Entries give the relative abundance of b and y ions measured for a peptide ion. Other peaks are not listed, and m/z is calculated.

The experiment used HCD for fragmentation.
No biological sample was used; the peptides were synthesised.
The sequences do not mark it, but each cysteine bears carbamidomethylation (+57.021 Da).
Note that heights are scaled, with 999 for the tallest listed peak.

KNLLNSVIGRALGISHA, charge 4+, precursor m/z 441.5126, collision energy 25
227.114 19 y2
235.160 2 b4++
243.145 2 b2
292.182 9 b5++
314.146 21 y3
332.198 53 y10+++
335.698 39 b6++
356.229 32 b3
365.221 13 y11+++
365.893 2 b10+++
385.232 6 b7++
394.231 2 y12+++
412.741 2 y8++
427.230 4 y4
432.246 12 y13+++
441.251 404 y9++
469.313 41 b4
484.251 18 y5
497.793 999 y10++
547.327 73 y11++
548.335 15 b10++
583.356 40 b5
583.854 3 b11++
590.844 61 y12++
597.336 2 y6
647.865 14 y13++
670.388 124 b6
769.457 37 b7

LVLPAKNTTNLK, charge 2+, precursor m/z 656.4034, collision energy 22
147.113 33 y1
213.160 380 b2
326.244 211 b3
493.785 999 y9++
550.327 919 y10++
599.861 26 y11++
622.429 23 b6
690.378 89 y6
889.510 36 y8
986.563 741 y9
1099.647 101 y10
1165.694 26 b11

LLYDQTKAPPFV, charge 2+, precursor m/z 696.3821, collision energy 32
118.086 36 y1
227.175 290 b2
265.155 47 y2
362.207 160 y3
390.239 19 b3
444.253 6 y8++
459.260 999 y4
467.256 8 b8++
501.766 8 y9++
505.266 30 b4
515.782 21 b9++
530.297 63 y5
564.308 14 b10++
583.298 4 y10++
633.324 16 b5
658.392 60 y6
734.372 20 b6
759.440 85 y7
862.467 17 b7
887.499 39 y8
933.504 122 b8
1002.525 71 y9
1030.557 34 b9
1165.589 56 y10
1274.678 6 b11
1278.673 3 y11

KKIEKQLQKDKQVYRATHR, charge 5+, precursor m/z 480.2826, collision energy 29
129.102 943 b2++
175.119 393 y1
257.197 53 b2
312.178 30 y2
314.213 112 b5++
320.686 15 y5++
344.190 48 y8+++
370.281 30 b3
378.242 108 b6++
386.888 189 y9+++
402.217 176 y6++
413.919 26 b10+++
425.230 140 y10+++
451.751 530 y7++
456.617 97 b11+++
467.928 105 y11+++
484.263 50 y4
498.814 36 b8++
499.324 163 b4
510.615 181 y12+++
515.781 599 y8++
548.309 999 y13+++
579.828 300 y9++
590.996 382 y14+++
620.375 100 b10++
627.419 115 b5
633.694 183 y15+++
637.342 272 y10++
676.708 288 y16+++
684.422 81 b11++
696.076 24 b17+++
701.389 209 y11++
714.403 140 y17+++
765.418 65 y12++
821.960 40 y13++

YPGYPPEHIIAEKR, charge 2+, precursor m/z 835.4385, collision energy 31
175.119 88 y1
261.123 80 b2
303.214 141 y2
318.145 396 b3
432.257 14 y3
433.764 12 y7++
481.208 178 b4
503.294 31 y4
546.812 73 y9++
578.261 12 b5
595.338 999 y10++
616.378 58 y5
676.870 62 y11++
705.380 53 y12++
729.462 23 y6
753.907 189 y13++
866.521 76 y7
941.415 12 b8
1054.499 15 b9
1092.616 240 y9
1189.669 815 y10
1238.620 12 b11
1352.732 20 y11
1409.754 80 y12

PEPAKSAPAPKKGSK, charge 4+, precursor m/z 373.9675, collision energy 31
147.113 332 y1
227.103 999 b2
234.145 79 y2
271.504 166 y8+++
291.166 310 y3
305.663 64 b6++
322.708 434 y6++
324.155 121 b3
341.182 150 b7++
358.227 70 y7++
390.572 62 y12+++
395.193 290 b4
406.753 862 y8++
419.261 274 y4
422.922 386 y13+++
442.272 147 y9++
485.788 202 y10++
523.287 74 b5
547.356 185 y5
549.835 175 y11++
585.354 111 y12++
644.409 991 y6
715.446 236 y7
812.499 209 y8
970.568 73 y10

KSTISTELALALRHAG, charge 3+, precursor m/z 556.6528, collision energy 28
147.076 117 y2
216.134 98 b2
277.164 41 y5++
284.135 64 y3
312.682 148 y6++
369.224 340 y7++
374.198 23 b7++
404.743 211 y8++
430.266 41 b4
430.740 74 b8++
440.236 223 y4
461.285 116 y9++
466.258 141 b9++
522.800 34 b10++
525.806 42 y10++
553.320 516 y5
576.330 61 y11++
618.346 39 b6
619.846 270 y12++
624.358 999 y6
676.388 122 y13++
692.912 190 b13++
726.912 333 y14++
737.442 577 y7
747.388 502 b7
761.441 304 b14++
770.428 881 y15++
808.479 428 y8
860.472 292 b8
921.563 109 y9
931.509 422 b9
1044.594 41 b10
1050.605 42 y10
1238.685 33 y12